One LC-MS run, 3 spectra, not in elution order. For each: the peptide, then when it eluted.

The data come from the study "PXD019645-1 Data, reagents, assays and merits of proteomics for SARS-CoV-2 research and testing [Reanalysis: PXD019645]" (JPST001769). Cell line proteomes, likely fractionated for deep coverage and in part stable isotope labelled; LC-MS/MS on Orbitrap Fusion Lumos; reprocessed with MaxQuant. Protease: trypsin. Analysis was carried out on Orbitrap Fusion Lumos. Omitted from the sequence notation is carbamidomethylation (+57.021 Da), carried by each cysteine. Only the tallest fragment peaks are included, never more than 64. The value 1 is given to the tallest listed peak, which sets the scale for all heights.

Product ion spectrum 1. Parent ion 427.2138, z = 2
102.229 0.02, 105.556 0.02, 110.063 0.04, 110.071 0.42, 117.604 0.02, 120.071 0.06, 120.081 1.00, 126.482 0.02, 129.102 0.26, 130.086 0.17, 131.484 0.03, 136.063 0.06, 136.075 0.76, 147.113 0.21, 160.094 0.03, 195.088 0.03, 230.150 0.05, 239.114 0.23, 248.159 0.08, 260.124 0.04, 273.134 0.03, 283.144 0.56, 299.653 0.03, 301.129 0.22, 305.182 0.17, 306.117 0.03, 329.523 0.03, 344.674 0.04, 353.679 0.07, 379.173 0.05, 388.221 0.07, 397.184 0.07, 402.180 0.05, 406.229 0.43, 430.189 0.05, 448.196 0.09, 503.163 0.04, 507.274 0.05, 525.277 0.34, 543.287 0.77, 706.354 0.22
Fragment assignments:
147.113 → y1 +K
248.159 → y2 +T
305.182 → y3 +G
406.229 → y4 +T
543.287 → y5 +H
706.354 → y6 +Y
353.679 → y6 2+
448.196 → b3 +FYH
129.102 → y1-H2O
130.086 → y1-NH3
230.150 → y2-H2O
388.221 → y4-H2O
525.277 → y5-H2O
344.674 → y6-H2O 2+
430.189 → b3-H2O
283.144 → a2
239.114 → internal-HT
260.124 → internal-TGT
273.134 → internal-YH-CO
301.129 → internal-YH
397.184 → internal-HTGT
110.071 → imm H
120.081 → imm F
136.075 → imm Y
What it could be:
- FYHTGTK | secure, 99%
Elution time: 2.7 minutes

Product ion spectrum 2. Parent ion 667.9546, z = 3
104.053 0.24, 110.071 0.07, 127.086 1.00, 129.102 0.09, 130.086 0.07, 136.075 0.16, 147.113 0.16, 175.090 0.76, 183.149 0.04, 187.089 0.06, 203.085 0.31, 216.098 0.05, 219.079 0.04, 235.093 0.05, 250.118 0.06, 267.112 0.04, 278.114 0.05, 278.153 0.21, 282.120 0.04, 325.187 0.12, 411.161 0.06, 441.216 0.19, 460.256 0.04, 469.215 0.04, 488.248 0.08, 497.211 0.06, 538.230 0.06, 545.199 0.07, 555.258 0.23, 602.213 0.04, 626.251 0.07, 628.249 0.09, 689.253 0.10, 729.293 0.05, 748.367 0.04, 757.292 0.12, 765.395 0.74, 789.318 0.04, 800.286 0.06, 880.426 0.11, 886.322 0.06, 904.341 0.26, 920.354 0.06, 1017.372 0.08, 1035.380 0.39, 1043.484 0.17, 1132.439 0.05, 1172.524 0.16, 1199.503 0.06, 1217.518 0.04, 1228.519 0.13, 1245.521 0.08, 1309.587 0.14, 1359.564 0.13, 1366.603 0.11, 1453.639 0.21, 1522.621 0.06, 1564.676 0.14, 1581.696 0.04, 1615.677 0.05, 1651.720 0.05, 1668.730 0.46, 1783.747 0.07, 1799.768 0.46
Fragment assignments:
147.113 → y1 +K
278.153 → y2 +M
441.216 → y3 +Y
555.258 → y4 +N
765.395 → y6 +PI
880.426 → y7 +D
1043.484 → y8 +Y
1172.524 → y9 +E
1309.587 → y10 +H
1366.603 → y11 +G
1453.639 → y12 +S
1581.696 → y13 +Q
1668.730 → y14 +S
1799.768 → y15 +M
203.085 → b2 +AM
129.102 → y1-H2O
130.086 → y1-NH3
538.230 → y4-NH3
748.367 → y6-NH3
1564.676 → y13-NH3
175.090 → a2
216.098 → internal-SQ
219.079 → internal-MS
250.118 → internal-NY-CO
278.114 → internal-NY
282.120 → internal-SGH
325.187 → internal-PIN
411.161 → internal-SGHE
488.248 → internal-PINY
545.199 → internal-HEYD
104.053 → imm M
110.071 → imm H
136.075 → imm Y
What it could be:
- AMMSQSGHEYDPINYMK | secure, 99%
Elution time: 9.3 minutes

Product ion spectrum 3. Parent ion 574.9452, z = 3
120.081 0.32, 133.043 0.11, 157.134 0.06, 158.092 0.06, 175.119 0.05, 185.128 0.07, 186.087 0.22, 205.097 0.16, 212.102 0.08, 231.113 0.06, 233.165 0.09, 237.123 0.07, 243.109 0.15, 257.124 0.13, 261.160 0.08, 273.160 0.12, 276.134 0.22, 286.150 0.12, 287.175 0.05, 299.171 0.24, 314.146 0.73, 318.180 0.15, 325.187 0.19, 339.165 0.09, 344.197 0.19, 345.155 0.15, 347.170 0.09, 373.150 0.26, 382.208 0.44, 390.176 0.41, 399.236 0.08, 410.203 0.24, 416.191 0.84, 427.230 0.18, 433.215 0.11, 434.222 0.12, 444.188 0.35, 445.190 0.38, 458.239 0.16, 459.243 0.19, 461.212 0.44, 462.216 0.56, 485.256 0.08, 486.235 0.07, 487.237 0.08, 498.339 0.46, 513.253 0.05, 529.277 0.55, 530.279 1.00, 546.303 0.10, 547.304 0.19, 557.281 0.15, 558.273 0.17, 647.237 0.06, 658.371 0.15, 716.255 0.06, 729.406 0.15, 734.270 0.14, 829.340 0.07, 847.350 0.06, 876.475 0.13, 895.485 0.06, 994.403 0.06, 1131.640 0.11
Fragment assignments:
175.119 → y1 +R
498.339 → y4 +PIL
658.371 → y5 +C
729.406 → y6 +A
876.475 → y7 +F
647.237 → b4
734.270 → b5 +S
847.350 → b6 +I
158.092 → y1-NH3
716.255 → b5-H2O
829.340 → b6-H2O
133.043 → a1
120.081 → imm F
What it could be:
- CWYHSIFACPILR | secure, 99%
Elution time: 12.6 minutes